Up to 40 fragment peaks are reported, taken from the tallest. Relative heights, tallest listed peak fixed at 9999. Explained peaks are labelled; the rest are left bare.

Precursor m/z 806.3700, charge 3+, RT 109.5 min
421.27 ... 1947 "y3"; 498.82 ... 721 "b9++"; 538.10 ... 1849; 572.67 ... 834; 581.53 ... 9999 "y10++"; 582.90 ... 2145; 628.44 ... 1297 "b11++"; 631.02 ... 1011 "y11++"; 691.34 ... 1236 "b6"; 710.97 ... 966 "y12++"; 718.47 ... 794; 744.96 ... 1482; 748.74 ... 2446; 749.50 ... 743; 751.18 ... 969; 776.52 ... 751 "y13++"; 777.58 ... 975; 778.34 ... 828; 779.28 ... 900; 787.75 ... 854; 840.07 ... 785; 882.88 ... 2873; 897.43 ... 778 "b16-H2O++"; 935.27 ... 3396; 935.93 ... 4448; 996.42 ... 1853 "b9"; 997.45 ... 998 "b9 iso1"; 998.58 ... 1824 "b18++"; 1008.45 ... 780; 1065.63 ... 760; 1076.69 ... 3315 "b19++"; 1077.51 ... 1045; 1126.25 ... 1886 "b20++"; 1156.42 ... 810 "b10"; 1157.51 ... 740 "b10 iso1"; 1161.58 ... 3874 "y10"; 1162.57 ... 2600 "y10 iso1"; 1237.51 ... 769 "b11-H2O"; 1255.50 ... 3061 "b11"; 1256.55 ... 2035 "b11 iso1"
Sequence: TFQ[Deamidated]QNASSMC[Carbamidomethyl]VPDQDTAIRVF with an M+1 precursor, probable, 90%
Theoretical neutral mass: 2415.0835 Da | Intensity explained: 60% | Bonds covered: 8 of 20 | Order not shown by the fragments: T1-A6, P12-I18

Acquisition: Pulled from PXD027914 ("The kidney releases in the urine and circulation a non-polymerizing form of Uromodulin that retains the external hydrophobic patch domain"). The sample was sourced from Homo sapiens. The sample: method: Orbitrap Fusion Lumos, chymotrypsin digest, CID. The peptides result from digestion with chymotrypsin. Fragmentation method: CID. Expect fragment mass errors of up to 0.5 m/z.